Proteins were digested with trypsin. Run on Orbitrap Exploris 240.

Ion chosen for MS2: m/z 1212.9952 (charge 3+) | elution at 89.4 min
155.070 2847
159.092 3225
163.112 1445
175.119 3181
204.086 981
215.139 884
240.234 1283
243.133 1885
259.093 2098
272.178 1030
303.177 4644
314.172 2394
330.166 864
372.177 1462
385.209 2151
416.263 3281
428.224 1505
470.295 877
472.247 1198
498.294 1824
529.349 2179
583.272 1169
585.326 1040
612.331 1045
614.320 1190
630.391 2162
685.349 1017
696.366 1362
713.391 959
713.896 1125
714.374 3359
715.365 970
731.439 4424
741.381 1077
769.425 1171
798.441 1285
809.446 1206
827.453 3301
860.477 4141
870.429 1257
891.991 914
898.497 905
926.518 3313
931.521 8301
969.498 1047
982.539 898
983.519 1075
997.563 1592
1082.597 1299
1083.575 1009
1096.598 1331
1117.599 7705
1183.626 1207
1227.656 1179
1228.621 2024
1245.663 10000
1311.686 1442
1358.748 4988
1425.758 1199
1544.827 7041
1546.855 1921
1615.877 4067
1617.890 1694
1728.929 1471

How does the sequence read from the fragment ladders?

A precursor at m/z 1212.9952 with charge 3+ means a neutral mass of 3635.964 Da.

y ions, from the C-terminus, starting at water plus a proton (19.018):
y1 175.119: +156.101 = R
y2 303.177: +128.058 = Q
y3 416.263: +113.086 = L/I
y4 529.349: +113.086 = L/I
y5 630.391: +101.042 = T
y6 731.439: +101.048 = T
y7 860.477: +129.038 = E
y8 931.521: +71.044 = A
y9 1117.599: +186.078 = W
y10 1245.663: +128.064 = Q
y11 1358.748: +113.085 = L/I
y12 1544.827: +186.079 = W
y13 1615.877: +71.050 = A
Whole peptide (MH+) minus the last y ion: 2021.09 = a gap of unknown composition

b series, read from the N-terminus, beginning at a proton (1.007):
b2 243.133: +242.126 = perhaps E + L/I, or K + N (order unknown)
b3 314.172: +71.039 = A
b4 385.209: +71.037 = A
b5 498.294: +113.085 = L/I
b6 585.326: +87.032 = S
b7 714.374: +129.048 = E
b8 827.453: +113.079 = L/I
b9 926.518: +99.065 = V
b10 997.563: +71.045 = A
b? 1311.686: +314.123 = perhaps Q + W (order unknown)

The complement of y 1615.877 lies 710.42 from b 1311.686: a gap of unknown composition

That gives {242.126}AALSELVA{314.123}{710.42}AWLQWAETTLLQR; these steps do not settle the rest. L is written for L/I.

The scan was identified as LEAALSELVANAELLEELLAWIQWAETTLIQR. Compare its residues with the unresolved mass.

242.126: LE, 242.127 by calculation
314.123: NAE, 314.123 by calculation
710.42: LLEELL, 710.421 by calculation
Its calculated mass is 3635.945 Da, and the precursor gives 3635.964.

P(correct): 99%
Fragment matches: 159.09 = imm W, 175.12 = y1, 215.14 = a2, 243.13 = b2, 259.09 = internal EE, 303.18 = y2, 314.17 = b3, 330.17 = internal LSE, 372.18 = internal LEE, 385.21 = b4, 416.26 = y3, 470.30 = a5, 498.29 = b5, 529.35 = y4, 585.33 = b6, 614.32 = y10-H2O^2, 630.39 = y5, 696.37 = b7-H2O, 714.37 = b7, 731.44 = y6, 809.45 = b8-H2O, 827.45 = b8, 860.48 = y7, 926.52 = b9, 931.52 = y8, 997.56 = b10, 1117.60 = y9, 1227.66 = y10-H2O, 1228.62 = y10-NH3, 1245.66 = y10, 1311.69 = b13, 1358.75 = y11, 1544.83 = y12, 1615.88 = y13, 1617.89 = y28-H2O^2, 1728.93 = y14